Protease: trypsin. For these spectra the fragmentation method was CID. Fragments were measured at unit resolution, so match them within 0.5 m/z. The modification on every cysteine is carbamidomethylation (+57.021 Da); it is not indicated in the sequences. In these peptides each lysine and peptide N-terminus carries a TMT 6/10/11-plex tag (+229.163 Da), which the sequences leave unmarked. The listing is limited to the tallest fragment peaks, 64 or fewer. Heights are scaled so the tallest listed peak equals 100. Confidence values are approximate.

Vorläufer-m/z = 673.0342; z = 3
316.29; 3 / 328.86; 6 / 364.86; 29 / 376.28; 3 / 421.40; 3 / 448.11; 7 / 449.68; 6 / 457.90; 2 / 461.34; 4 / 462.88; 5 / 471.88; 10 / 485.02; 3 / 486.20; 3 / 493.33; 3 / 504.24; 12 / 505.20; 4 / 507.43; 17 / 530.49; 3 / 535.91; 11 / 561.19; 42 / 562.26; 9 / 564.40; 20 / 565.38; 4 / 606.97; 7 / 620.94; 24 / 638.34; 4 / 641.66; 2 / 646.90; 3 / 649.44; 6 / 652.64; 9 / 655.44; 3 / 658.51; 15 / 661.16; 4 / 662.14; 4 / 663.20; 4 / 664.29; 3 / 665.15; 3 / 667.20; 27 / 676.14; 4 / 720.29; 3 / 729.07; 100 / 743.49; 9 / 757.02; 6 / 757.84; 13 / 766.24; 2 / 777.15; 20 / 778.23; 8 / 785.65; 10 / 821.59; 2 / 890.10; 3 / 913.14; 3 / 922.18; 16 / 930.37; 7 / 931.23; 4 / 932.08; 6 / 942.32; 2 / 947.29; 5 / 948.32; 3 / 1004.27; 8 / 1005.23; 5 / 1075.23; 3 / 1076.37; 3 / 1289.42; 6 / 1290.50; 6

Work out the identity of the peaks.
y4 448.11, y5 +I 561.19, y6 +D 676.14, y7 +T 777.15, y9 +GI 947.29, y10 +G 1004.27, y13 +LTA 1289.42, b4++ 364.86, b6 +LT 942.32, b6++ 471.88, b7++ +A 507.43, b8++ +G 535.91, b9++ +G 564.40, b10++ +I 620.94, b12++ +TD 729.07, b13++ +I 785.65, b16++ +GSE 922.18, y15-H2O++ 757.84, p-H2O+++ 667.20, y5 13C 562.26, y7 13C 778.23, y9 13C 948.32, y10 13C 1005.23

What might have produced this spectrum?
RVQDLTAGGITDIGSER
Assignment confidence: firm, 99%